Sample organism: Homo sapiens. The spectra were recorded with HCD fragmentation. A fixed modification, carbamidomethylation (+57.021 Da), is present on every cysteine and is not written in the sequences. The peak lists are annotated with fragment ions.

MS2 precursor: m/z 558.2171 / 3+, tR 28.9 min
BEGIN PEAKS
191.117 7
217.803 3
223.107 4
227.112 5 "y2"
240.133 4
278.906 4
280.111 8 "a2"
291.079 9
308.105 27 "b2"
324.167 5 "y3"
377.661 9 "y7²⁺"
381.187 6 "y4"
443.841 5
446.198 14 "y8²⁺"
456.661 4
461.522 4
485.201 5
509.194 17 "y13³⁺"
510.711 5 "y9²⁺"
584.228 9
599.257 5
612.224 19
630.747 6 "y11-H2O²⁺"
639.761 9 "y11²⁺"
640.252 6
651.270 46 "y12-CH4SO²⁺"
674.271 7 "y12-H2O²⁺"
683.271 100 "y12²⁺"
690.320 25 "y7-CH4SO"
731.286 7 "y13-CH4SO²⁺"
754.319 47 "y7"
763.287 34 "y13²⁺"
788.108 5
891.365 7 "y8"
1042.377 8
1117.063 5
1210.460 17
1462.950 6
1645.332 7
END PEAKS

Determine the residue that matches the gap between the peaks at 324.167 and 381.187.
The residue matching the gap of 57.020 is glycine (G), residue mass 57.021.

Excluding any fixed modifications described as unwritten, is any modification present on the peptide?
Yes; oxidation on M9.

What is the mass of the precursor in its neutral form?
1671.629 Da, obtained as 3 × (m/z − 1.00728).

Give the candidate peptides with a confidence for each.
FCSEEEHPM[Oxidation]EGPAH
Confidence: high, 99%
Other contenders: none